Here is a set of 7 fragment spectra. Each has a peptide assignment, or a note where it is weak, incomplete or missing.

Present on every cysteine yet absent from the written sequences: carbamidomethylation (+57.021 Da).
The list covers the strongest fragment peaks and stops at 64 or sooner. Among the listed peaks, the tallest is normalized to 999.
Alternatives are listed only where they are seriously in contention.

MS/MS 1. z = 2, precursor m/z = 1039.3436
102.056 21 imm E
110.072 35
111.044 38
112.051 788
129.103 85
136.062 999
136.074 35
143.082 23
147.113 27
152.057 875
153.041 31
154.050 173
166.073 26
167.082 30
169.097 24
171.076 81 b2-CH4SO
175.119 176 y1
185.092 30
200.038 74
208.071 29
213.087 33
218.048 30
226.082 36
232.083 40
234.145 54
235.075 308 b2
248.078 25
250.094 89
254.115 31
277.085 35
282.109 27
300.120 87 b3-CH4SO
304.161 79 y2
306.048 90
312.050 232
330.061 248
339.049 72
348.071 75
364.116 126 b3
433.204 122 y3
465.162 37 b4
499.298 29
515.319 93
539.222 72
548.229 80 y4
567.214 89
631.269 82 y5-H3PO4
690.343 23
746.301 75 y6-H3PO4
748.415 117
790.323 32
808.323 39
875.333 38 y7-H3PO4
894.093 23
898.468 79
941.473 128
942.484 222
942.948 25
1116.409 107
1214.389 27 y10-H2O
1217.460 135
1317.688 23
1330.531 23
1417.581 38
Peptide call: SM[Oxidation]ETS[Phospho]LTGSDEDT[Phospho]DEER (less likely, 35%); SM[Oxidation]ETSLTGS[Phospho]DEDT[Phospho]DEER (less likely, 35%); SM[Oxidation]ETSLT[Phospho]GSDEDT[Phospho]DEER (less likely, 20%)
The site of the modification is ambiguous.
Observed mass: 2076.673 Da

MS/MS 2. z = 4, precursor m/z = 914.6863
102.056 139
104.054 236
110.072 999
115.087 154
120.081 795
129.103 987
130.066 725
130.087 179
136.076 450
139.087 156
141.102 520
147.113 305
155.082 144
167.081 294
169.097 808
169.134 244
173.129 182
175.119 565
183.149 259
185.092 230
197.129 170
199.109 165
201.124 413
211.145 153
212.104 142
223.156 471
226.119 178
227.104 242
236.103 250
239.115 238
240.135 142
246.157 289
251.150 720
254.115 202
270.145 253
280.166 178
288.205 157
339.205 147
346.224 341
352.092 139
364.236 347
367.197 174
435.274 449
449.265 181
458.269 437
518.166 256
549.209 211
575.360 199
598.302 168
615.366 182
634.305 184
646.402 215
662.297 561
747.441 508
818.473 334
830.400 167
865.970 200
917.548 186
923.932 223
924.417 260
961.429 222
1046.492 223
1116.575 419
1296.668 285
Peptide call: unknown
Observed mass: 3654.716 Da

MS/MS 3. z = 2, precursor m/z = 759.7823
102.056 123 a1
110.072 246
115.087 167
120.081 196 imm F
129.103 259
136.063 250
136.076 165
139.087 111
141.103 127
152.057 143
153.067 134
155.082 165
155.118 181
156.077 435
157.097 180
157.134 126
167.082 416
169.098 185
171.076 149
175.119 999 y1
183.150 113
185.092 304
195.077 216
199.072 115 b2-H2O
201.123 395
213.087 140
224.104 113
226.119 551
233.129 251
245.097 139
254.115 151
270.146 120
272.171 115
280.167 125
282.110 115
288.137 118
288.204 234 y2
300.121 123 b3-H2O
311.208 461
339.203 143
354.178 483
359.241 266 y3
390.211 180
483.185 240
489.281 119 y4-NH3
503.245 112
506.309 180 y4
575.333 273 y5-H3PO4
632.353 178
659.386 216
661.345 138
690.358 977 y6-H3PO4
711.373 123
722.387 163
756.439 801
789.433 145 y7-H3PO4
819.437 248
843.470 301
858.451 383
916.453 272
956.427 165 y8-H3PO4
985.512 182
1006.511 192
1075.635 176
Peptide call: ESTM[Oxidation]S[Phospho]VDS[Phospho]FAIR (highly likely, 85%); EST[Phospho]M[Oxidation]SVDS[Phospho]FAIR (less likely, 10%)
The site of the modification is ambiguous.
Modifications: oxidation on M4, phosphorylation on S5 and phosphorylation on S8 | Matched intensity: 26% | Observed mass: 1517.550 Da

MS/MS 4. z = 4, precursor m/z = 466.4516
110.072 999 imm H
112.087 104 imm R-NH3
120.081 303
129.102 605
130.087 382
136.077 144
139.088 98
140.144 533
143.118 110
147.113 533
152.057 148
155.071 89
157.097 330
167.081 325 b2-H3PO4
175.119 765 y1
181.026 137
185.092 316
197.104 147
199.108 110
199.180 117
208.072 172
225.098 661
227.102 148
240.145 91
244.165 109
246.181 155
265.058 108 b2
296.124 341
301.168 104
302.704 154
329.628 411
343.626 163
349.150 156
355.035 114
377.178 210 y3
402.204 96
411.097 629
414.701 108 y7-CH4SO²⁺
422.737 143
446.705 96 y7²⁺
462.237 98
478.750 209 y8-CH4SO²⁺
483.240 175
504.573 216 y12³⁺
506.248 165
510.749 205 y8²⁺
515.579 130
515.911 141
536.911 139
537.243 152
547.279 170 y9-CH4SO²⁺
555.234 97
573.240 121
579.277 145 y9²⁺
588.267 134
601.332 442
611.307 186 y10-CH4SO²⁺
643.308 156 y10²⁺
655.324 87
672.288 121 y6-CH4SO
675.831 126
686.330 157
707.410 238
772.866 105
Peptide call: S[Phospho]PSPEQHKRPM[Oxidation]DSDR (about even, 50%); SPS[Phospho]PEQHKRPM[Oxidation]DSDR (about even, 50%)
The site of the modification is ambiguous.
Observed mass: 1861.777 Da

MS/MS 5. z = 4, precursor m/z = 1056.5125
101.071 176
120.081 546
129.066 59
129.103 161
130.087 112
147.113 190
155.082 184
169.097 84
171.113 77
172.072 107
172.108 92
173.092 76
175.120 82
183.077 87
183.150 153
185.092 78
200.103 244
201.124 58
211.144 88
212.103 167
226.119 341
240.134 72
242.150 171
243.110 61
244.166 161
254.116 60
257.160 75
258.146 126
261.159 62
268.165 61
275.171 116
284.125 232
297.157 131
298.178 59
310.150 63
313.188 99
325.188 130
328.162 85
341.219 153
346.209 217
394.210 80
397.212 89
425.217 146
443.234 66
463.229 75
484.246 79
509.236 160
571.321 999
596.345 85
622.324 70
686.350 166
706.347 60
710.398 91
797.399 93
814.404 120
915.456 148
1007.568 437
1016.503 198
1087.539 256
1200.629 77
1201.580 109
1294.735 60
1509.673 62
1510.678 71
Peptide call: unknown
Observed mass: 4222.021 Da

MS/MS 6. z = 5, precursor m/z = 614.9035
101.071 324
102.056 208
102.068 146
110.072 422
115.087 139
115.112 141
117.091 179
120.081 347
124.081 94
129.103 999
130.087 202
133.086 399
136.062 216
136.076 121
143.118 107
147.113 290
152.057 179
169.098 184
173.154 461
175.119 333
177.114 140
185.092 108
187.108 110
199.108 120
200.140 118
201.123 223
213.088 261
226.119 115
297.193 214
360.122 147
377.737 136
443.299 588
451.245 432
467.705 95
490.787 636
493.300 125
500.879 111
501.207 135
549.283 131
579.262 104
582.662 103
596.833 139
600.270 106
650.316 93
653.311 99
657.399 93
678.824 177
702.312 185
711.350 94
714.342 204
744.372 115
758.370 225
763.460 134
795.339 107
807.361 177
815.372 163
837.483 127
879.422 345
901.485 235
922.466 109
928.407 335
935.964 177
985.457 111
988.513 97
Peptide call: unassigned
Observed mass: 3069.481 Da

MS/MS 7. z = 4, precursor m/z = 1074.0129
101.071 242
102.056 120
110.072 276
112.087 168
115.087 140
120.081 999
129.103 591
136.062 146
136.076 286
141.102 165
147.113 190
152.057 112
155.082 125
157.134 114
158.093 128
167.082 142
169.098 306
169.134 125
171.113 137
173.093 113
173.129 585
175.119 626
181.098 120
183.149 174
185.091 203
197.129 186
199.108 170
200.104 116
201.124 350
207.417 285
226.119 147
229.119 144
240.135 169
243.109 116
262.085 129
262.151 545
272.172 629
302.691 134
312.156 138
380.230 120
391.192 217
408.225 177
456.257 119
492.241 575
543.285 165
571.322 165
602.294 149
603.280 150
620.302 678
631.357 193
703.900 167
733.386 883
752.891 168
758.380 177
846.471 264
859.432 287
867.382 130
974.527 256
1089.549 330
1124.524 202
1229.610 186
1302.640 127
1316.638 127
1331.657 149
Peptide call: unknown
Observed mass: 4292.022 Da

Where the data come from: organism=Neurospora crassa. Note that the instrument was Q Exactive.